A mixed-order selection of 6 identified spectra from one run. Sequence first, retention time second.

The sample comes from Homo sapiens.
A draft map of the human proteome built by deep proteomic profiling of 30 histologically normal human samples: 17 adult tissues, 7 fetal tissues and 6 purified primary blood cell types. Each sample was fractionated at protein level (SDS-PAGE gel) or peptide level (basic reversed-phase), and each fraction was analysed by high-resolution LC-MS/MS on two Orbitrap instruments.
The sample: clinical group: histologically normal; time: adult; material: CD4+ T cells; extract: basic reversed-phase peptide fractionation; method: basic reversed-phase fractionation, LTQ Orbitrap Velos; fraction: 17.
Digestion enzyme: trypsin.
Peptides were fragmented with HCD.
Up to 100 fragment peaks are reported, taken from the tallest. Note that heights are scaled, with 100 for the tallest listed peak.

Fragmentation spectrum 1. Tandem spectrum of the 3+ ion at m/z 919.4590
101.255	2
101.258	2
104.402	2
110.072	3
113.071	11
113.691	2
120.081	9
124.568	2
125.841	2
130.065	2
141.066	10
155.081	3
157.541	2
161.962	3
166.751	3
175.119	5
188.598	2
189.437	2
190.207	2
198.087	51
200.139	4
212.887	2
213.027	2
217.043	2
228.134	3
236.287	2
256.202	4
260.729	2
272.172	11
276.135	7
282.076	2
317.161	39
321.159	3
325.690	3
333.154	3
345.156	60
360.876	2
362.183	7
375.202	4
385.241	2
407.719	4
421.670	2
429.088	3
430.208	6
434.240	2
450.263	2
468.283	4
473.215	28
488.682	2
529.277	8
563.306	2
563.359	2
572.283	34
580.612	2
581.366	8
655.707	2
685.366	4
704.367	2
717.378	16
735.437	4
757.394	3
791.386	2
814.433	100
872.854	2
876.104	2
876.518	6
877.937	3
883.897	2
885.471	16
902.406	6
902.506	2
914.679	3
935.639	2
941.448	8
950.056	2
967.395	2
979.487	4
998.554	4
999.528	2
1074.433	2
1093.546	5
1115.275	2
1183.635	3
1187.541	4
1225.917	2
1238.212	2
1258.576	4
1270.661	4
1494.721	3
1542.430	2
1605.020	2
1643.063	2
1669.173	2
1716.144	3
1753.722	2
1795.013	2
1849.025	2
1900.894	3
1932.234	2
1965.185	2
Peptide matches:
#1 [Carbamyl]-PGFQVLDTTPYSHSANLAPPGPGHPR, probability 99%
Peak identities: y8 at 814.433 | b3 at 345.156 | b2 at 198.087 | a3 at 317.161 | b5 at 572.283 | b4 at 473.215 | y7 at 717.378 | y9 at 885.471 | a1 at 113.071 | y2 at 272.172 | b1 at 141.066 | F immonium at 120.081 | int(FQ) at 276.135 | y1 at 175.119 | y8++ at 407.719 | y10 at 998.554 | int(QV-CO) at 200.139 | y13 at 1270.661 | b6 at 685.366 | int(FQV) at 375.202 | int(GFQ) at 333.154 | int(PG) at 155.081 | y12 at 1183.635 | H immonium at 110.072 | int(QV) at 228.134 | y17++ at 877.937 | y14++ at 704.367 | y5 at 563.306
Retention time: 49.7 min

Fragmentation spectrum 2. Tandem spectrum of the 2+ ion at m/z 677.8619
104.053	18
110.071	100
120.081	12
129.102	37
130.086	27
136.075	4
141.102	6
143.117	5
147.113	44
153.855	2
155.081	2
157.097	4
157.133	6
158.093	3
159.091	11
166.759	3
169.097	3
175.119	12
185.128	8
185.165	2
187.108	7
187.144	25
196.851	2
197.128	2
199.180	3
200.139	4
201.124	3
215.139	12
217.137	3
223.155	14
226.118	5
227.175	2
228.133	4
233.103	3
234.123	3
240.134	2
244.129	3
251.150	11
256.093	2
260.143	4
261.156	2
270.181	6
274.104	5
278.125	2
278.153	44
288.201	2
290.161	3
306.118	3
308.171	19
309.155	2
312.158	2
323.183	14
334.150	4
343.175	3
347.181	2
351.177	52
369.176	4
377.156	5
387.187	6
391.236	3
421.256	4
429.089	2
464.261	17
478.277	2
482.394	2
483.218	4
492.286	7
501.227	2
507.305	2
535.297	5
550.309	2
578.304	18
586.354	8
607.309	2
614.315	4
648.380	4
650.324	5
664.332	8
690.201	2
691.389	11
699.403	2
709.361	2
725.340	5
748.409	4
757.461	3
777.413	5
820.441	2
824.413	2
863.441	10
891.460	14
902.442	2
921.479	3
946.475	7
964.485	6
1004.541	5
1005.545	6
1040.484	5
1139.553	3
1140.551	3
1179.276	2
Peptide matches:
#1 [Carbamyl]-GLHLNLGDTIMK, probability 99%
Peak identities: H immonium at 110.071 | b3 at 351.177 | y2 at 278.153 | y1 at 147.113 | y1-H2O at 129.102 | y1-NH3 at 130.086 | int(TI-CO) at 187.144 | M immonium at 104.053 | b5 at 578.304 | b4 at 464.261 | int(LH-CO) at 223.155 | y8 at 891.460 | a3 at 323.183 | int(TI) at 215.139 | b6 at 691.389 | int(LH) at 251.150 | b8 at 863.441 | y6 at 664.332 | b9-H2O at 946.475 | y4 at 492.286 | b9 at 964.485 | int(LGDT) at 387.187 | y9 iso1 at 1005.545 | y9 at 1004.541 | y7 at 777.413 | int(GDT) at 274.104 | int(LN) at 228.133 | y2-H2O at 260.143 | int(LN-CO) at 200.139 | b7 at 748.409 | y3 at 391.236 | a5 at 550.309 | int(TI-H2O) at 197.128 | y5 at 607.309 | int(LHLN) at 478.277 | int(GDT-H2O) at 256.093
Retention time: 51.9 min

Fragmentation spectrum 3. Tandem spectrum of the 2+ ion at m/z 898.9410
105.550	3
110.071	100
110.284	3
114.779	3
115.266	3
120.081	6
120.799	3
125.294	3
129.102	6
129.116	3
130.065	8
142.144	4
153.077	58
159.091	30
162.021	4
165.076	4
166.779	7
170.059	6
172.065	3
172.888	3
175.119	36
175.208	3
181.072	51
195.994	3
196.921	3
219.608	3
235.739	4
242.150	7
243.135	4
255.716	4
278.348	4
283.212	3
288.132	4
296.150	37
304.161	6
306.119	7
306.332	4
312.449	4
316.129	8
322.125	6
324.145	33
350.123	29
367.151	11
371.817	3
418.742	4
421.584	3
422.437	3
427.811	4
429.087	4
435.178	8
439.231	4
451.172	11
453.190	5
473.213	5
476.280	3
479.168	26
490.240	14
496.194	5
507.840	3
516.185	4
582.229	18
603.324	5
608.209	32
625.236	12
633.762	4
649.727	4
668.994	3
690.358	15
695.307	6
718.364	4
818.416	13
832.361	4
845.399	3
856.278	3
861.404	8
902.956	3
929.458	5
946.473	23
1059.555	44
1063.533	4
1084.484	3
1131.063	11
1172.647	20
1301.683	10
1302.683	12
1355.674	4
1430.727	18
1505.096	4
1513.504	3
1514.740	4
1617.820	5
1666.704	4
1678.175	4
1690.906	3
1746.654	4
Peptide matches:
#1 [Carbamyl]-HWEEILQQSLWER, probability 99%
Peak identities: H immonium at 110.071 | a1 at 153.077 | b1 at 181.072 | y8 at 1059.555 | y1 at 175.119 | W immonium at 159.091 | y7 at 946.473 | y9 at 1172.647 | y11 at 1430.727 | y5 at 690.358 | y3 at 490.240 | y6 at 818.416 | y10 iso1 at 1302.683 | b4 at 625.236 | b2 at 367.151 | y10 at 1301.683 | int(WE) at 316.129 | int(LQ) at 242.150 | y2 at 304.161 | b3 at 496.194 | y4 at 603.324 | y3-NH3 at 473.213 | int(EI) at 243.135 | int(WE-CO) at 288.132
Retention time: 74.1 min

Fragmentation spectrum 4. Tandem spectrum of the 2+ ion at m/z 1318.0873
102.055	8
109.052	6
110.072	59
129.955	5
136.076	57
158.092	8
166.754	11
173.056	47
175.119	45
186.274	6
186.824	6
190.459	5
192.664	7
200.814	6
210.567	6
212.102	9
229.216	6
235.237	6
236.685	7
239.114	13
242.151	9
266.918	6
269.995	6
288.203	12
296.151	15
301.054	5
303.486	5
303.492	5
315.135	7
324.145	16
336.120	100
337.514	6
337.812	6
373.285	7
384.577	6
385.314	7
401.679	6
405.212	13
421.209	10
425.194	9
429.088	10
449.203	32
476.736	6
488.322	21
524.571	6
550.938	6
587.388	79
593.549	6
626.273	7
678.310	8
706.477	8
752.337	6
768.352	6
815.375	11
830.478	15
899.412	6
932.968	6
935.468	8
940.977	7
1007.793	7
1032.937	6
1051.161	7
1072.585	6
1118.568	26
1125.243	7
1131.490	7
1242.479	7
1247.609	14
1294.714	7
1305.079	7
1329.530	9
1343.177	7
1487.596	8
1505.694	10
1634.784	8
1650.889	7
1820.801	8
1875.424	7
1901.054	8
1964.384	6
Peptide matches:
#1 [Carbamyl]-EYLQTHWEEEEC[Carbamidomethyl]QQDVSLLR, probability 99%
Peak identities: b2 at 336.120 | y5 at 587.388 | H immonium at 110.072 | Y immonium at 136.076 | b1 at 173.056 | y1 at 175.119 | b3 at 449.203 | y9 at 1118.568 | y4 at 488.322 | int(HW) at 324.145 | int(HW-CO) at 296.151 | y7 at 830.478 | y10 at 1247.609 | int(TH) at 239.114 | int(YLQ) at 405.212 | y2 at 288.203 | b6 at 815.375 | y12 at 1505.694 | a3 at 421.209 | int(THW) at 425.194 | int(LQ) at 242.151 | b5 at 678.310 | y1-NH3 at 158.092 | E immonium at 102.055 | y14 at 1820.801
Retention time: 57.8 min

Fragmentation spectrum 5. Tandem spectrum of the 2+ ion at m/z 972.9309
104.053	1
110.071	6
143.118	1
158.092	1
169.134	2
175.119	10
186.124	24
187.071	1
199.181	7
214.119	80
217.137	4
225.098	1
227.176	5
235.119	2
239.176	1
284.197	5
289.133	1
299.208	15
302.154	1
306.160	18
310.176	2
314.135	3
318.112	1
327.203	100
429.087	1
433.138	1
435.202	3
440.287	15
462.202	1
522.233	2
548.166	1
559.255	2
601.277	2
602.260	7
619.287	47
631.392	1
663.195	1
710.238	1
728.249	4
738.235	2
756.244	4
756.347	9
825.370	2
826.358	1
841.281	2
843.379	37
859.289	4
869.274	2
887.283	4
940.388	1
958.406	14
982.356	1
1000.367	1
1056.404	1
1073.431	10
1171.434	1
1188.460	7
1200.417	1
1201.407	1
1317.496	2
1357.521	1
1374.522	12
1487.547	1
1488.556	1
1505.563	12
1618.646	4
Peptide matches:
#1 [Carbamyl]-GIIIMGEDDDSHPSEMR, probability 99%
Peak identities: b3 at 327.203 | b2 at 214.119 | y5 at 619.287 | y7 at 843.379 | a2 at 186.124 | y2 at 306.160 | a3 at 299.208 | b4 at 440.287 | y8 at 958.406 | y13 at 1505.563 | y12 at 1374.522 | y9 at 1073.431 | y1 at 175.119 | y6 at 756.347 | y5-NH3 at 602.260 | int(II-CO) at 199.181 | y10 at 1188.460 | H immonium at 110.071 | int(II) at 227.176 | y14 at 1618.646 | y3 at 435.202 | int(PSE) at 314.135 | y4 at 522.233 | y11 at 1317.496 | int(HP) at 235.119 | y7-H2O at 825.370 | y5-H2O at 601.277 | int(SH) at 225.098 | y13-H2O iso1 at 1488.556 | y13-H2O at 1487.547 | y8-H2O at 940.388 | y1-NH3 at 158.092 | M immonium at 104.053 | y10-NH3 at 1171.434 | int(MGE) at 318.112 | int(IMG) at 302.154 | y9-NH3 at 1056.404 | y2-NH3 at 289.133 | y7-NH3 at 826.358 | int(GE) at 187.071 | int(MGED) at 433.138
Retention time: 43.4 min

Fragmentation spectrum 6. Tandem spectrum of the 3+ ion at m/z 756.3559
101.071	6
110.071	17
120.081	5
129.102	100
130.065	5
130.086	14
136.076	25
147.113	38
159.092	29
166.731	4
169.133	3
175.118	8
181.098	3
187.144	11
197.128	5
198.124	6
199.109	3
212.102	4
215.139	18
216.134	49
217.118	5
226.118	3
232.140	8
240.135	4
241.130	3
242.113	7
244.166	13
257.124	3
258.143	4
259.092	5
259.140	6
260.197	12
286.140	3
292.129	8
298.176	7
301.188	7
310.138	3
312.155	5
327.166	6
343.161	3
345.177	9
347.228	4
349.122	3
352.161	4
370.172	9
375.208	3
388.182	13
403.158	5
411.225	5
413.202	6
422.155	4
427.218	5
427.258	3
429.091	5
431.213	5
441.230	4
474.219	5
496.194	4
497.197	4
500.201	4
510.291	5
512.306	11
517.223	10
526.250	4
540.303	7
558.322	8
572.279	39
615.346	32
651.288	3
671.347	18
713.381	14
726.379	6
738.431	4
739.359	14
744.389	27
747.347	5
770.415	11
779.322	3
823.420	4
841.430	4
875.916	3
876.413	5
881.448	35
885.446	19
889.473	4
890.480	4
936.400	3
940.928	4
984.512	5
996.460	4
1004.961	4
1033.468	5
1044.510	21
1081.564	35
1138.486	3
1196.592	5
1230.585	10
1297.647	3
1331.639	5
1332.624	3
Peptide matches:
#1 [Carbamyl]-SKEEYQQTWYHEGPNSLK, probability 99%
Peak identities: y1-H2O at 129.102 | y1 at 147.113 | y8 at 881.448 | y6 at 615.346 | W immonium at 159.092 | y7 at 744.389 | Y immonium at 136.076 | y9 at 1044.510 | H immonium at 110.071 | y1-NH3 at 130.086 | b3 at 388.182 | y2 at 260.197 | y10 at 1230.585 | b4 at 517.223 | b3-H2O at 370.172 | y5 at 558.322 | b2-NH3 at 242.113 | Q immonium at 101.071 | y7-H2O at 726.379 | b2 at 259.140 | y14++ iso1 at 876.413 | y11 at 1331.639 | int(EEY) at 422.155 | y3 at 347.228 | y16++ at 1004.961 | y8++ at 441.230 | b4-NH3 at 500.201 | b7 at 936.400 | y14++ at 875.916 | b2-H2O at 241.130
Retention time: 31.5 min